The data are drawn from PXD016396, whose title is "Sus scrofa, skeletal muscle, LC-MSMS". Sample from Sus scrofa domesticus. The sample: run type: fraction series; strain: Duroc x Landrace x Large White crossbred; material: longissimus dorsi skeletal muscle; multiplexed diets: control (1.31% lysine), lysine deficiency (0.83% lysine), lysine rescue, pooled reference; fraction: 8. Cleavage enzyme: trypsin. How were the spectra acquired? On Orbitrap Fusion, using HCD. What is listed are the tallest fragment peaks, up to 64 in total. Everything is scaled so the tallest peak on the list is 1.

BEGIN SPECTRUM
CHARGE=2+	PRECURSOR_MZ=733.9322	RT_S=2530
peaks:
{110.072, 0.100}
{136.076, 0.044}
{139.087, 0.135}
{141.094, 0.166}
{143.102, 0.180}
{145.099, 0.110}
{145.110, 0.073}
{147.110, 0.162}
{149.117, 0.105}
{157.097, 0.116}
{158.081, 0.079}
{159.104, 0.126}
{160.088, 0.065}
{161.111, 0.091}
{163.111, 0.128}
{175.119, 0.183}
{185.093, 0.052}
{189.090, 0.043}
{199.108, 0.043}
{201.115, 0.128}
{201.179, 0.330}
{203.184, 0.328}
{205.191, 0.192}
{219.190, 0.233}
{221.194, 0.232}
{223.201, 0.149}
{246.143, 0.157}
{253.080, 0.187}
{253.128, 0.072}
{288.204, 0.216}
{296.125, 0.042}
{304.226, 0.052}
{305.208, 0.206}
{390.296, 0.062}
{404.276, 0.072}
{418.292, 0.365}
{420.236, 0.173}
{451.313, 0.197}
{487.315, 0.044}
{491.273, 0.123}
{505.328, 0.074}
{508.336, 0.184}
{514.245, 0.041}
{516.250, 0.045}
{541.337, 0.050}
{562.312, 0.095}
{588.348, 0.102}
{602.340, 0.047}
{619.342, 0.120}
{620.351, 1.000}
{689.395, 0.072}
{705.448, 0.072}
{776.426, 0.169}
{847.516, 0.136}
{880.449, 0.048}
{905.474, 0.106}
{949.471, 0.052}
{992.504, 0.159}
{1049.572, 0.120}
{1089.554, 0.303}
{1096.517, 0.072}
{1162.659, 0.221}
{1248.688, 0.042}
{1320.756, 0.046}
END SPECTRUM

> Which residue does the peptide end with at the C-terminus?
Lysine (K).

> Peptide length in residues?
A total of 8 residues.

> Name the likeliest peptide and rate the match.
(itraq8)-LSDIPEGK(itraq8)
Certainty: probable
Other possibilities: none

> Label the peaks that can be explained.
[(620.351, "b(3)"), (418.292, "b(1)"), (305.208, "intact tag"), (451.313, "y(1)"), (508.336, "y(2)"), (847.516, "y(5)"), (1049.572, "y(7)"), (505.328, "b(2)"), (390.296, "a(1)"), (602.340, "b(3)-H2O"), (487.315, "b(2)-H2O")]

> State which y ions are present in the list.
y1, y2, y5 and y7.

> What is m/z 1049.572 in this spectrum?
The peak at m/z 1049.572 is y(7): the last 7 residues (SDIPEGK), charge 1+.

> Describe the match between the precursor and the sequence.
The error is -7.0 ppm, given a calculated m/z of 733.9374.